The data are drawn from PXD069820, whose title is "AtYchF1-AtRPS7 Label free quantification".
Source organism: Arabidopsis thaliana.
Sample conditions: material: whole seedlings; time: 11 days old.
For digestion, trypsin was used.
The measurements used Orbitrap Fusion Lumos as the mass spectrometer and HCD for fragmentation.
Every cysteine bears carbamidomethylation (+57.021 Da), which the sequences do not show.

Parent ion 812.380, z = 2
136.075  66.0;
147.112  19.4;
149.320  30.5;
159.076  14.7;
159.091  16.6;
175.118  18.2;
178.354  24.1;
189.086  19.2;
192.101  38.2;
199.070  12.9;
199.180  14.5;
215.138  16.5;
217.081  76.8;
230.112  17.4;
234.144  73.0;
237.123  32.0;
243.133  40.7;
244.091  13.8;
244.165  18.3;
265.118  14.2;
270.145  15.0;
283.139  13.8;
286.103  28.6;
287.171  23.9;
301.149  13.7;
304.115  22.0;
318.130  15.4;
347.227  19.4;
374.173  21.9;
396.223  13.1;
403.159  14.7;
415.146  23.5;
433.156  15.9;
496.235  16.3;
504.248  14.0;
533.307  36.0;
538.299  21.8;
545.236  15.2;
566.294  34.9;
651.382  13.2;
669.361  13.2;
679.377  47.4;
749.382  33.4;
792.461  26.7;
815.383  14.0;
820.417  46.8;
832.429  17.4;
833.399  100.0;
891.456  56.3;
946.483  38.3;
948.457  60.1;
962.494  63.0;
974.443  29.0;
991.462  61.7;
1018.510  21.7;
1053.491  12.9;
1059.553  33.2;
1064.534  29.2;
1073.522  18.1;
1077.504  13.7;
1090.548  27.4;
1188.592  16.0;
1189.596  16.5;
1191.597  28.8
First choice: TDSETQAAASEWISK (prob. 99%)
Molecular formula: C68H106N18O28 | Theoretical neutral mass: 1622.7424 Da | Backbone bonds with an ion: 12 of 14 | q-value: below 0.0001 | Measured neutral mass: 1622.745 Da
Annotated peaks: [(147.112, "y1"), (234.144, "y2"), (347.227, "y3"), (533.307, "y4"), (749.382, "y6"), (820.417, "y7"), (891.456, "y8"), (962.494, "y9"), (1090.548, "y10"), (1191.597, "y11"), (217.081, "b2"), (304.115, "b3"), (433.156, "b4"), (1073.522, "y10-NH3"), (199.070, "b2-H2O"), (286.103, "b3-H2O"), (415.146, "b4-H2O"), (189.086, "a2"), (230.112, "internal AAS"), (283.139, "internal TQA-H2O"), (301.149, "internal TQA"), (318.130, "internal SET"), (403.159, "internal SEW"), (159.091, "Imm-W")]
Probably co-isolated: LLDSHLIPSAGASESK/2 at m/z 812.93, with b5 566.294, b6 679.377, b7 792.461, y9 833.399, y10 946.483